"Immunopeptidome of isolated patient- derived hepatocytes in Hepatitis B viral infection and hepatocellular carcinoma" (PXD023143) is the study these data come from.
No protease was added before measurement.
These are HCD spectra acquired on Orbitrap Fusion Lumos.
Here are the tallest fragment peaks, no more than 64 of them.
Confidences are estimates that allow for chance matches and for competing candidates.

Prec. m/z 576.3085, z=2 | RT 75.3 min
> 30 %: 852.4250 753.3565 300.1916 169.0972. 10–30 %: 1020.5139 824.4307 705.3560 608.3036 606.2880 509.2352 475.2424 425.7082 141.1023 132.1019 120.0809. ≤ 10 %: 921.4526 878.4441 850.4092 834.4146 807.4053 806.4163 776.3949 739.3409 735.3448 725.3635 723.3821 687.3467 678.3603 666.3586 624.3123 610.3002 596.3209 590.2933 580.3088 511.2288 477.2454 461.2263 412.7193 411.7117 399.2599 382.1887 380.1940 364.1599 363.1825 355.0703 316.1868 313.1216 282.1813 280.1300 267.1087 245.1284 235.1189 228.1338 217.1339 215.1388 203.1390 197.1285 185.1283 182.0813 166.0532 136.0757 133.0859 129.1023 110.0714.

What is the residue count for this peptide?
Number of residues: 10.

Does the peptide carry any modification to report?
No reportable modification.

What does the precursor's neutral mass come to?
1150.602 Da, calculated as (m/z − 1.00728) × 2.

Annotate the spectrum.
132.10 -> y1 | 203.14 -> y2 | 300.19 -> y3 | 399.26 -> y4 | 245.13 -> b2 | 382.19 -> b3 | 511.23 -> b4 | 624.31 -> b5 | 753.36 -> b6 | 852.43 -> b7 | 475.24 -> b8++ | 1020.51 -> b9 | 185.13 -> y2-H2O | 282.18 -> y3-H2O | 735.34 -> b6-H2O | 834.41 -> b7-H2O | 217.13 -> a2 | 596.32 -> a5 | 725.36 -> a6 | 824.43 -> a7 | 141.10 -> internal-PA-CO | 169.10 -> internal-PA | 197.13 -> internal-VP | 235.12 -> internal-PH | 267.11 -> internal-HE | 364.16 -> internal-PHE | 380.19 -> internal-HEL | 477.25 -> internal-PHEL | 509.24 -> internal-HELE | 606.29 -> internal-PHELE | 705.36 -> internal-PHELEV | 110.07 -> Imm-H | 120.08 -> Imm-F

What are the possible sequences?
FPHELEVPAL
Confidence: 99%

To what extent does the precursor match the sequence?
The theoretical m/z is 576.3084, which gives an error of +0.2 ppm.